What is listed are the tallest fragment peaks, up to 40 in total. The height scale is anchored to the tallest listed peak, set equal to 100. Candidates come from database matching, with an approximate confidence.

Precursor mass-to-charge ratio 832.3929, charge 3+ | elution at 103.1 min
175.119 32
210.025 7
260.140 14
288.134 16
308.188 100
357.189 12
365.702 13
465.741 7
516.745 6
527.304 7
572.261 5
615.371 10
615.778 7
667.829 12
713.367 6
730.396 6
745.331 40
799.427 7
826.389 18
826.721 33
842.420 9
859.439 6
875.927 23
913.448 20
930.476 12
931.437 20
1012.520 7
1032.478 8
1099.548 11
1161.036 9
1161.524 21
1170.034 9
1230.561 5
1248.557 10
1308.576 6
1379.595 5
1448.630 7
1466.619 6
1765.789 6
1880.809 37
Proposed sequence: RAEC[Carbamidomethyl]IDSVTESMSVAEDAAAARR
Chance of being right: 99%
Chemical formula: C98H167N33O39S2
Calculated monoisotopic mass: 2494.1540 Da
Backbone bonds with an ion: 14 of 22
Residues whose order the peaks leave open: A2-E3, C4-D6, S7-V8, A18-R22
Fragment annotation:
y1+	175.119
y6++	308.188
b3+	357.189
y7++	365.702
y9++	465.741
b9++	516.745
y5-NH3+	527.304
b10-H2O++	572.261
y6+	615.371
b11-H2O++	615.778
y13++	667.829
y7-NH3+	713.367
y7+	730.396
b6+	745.331
precursor-H2O+++	826.389
precursor-NH3+++	826.721
y8-NH3+	842.420
y8+	859.439
y17++	875.927
y9-NH3+	913.448
y9+	930.476
b8+	931.437
y10-NH3+	1012.520
b9+	1032.478
y11-NH3+	1099.548
b22++	1161.036
b10+	1161.524
y22++	1170.034
b11+	1248.557
b12+	1379.595
b13-H2O+	1448.630
b13+	1466.619
b16+	1765.789
b17+	1880.809

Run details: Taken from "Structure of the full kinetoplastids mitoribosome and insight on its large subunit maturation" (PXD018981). Organisms in this study: Leishmania tarentolae and Trypanosoma cruzi cruzi. Protease used: trypsin. Tandem mass spectra were obtained on Q Exactive by means of HCD fragmentation.